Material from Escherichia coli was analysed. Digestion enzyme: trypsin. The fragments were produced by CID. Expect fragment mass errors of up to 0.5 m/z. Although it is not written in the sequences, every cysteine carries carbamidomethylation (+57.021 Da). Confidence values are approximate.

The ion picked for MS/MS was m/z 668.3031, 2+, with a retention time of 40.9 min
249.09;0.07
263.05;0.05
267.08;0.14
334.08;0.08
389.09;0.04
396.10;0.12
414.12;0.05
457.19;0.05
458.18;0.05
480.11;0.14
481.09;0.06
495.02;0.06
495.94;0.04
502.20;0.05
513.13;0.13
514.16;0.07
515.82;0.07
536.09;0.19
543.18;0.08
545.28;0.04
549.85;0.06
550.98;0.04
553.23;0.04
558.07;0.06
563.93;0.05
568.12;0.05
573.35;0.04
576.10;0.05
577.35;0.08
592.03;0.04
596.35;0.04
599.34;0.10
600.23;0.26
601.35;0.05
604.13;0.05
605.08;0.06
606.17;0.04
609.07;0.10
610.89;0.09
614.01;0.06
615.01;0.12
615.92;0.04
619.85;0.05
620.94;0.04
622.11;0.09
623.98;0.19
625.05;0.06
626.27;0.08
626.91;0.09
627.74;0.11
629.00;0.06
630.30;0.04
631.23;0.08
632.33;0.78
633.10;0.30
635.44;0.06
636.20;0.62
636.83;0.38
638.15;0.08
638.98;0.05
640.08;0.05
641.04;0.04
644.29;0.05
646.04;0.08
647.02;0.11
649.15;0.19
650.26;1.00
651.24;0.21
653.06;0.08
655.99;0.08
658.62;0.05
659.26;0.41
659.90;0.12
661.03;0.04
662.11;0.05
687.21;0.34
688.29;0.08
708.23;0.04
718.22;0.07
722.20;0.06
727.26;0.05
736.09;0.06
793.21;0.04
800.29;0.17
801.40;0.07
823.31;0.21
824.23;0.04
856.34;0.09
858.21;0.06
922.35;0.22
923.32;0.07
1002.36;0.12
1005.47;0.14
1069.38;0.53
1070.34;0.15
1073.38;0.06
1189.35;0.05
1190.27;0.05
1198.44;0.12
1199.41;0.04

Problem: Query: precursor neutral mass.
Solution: Neutral mass = 2 × (m/z − 1.00728) = 1334.592 Da.

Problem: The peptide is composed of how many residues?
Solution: Residue count: 12.

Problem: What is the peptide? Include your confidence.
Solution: M[+15.9949]DAW[+15.9949]LSGPNANK
Match confidence: 90%
Other candidates: -

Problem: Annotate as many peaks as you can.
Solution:
659.26  precursor-H2O++
687.21  y7
600.23  y6
649.15  b5
536.09  b4
800.29  y8
1002.36  y9
688.29  y7 isotope
543.18  y5
334.08  b3
631.23  b5-H2O
718.22  b6-H2O
801.40  y8 isotope
1073.38  y10
1189.35  b11
601.35  y6 isotope
1190.27  b11 isotope
263.05  b2
708.23  a6
793.21  b7